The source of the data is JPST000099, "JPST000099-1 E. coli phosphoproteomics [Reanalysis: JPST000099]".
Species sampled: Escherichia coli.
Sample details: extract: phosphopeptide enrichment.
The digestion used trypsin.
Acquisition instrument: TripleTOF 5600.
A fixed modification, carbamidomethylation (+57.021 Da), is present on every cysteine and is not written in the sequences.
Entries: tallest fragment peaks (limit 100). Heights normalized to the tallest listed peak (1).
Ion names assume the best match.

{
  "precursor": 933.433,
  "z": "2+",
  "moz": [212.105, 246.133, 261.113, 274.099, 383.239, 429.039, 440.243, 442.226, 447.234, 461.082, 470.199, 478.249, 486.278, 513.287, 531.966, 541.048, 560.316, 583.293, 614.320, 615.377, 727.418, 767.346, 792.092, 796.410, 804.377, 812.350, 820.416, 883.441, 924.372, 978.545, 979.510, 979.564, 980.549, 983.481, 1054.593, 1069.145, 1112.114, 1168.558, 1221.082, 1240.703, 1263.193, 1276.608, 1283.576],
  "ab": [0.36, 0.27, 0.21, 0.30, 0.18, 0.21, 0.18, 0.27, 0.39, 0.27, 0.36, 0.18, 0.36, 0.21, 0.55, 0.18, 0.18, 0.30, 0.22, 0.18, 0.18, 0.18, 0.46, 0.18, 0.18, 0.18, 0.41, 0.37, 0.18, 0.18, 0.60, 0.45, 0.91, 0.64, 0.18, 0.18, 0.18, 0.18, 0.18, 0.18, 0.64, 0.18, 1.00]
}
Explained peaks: y11 = 1283.576, y4 = 447.234, b4 = 470.199, b5 = 583.293, y10 = 1168.558, y5 = 560.316, y14++ = 804.377, b7 = 812.350
Sequence: [-17.0265]-QFPNIDNAYMELGTNR - strong, 90%
Modified residues: cyclisation to pyroglutamate on the N-terminus
Protein match: Glutamine-binding periplasmic protein (glnH, P0AEQ5)
Position in protein: 157-172
Protein's organism: Escherichia coli
Residues the ladder does not order: Q1-F2, P3-N4, A8-E11, G13-R16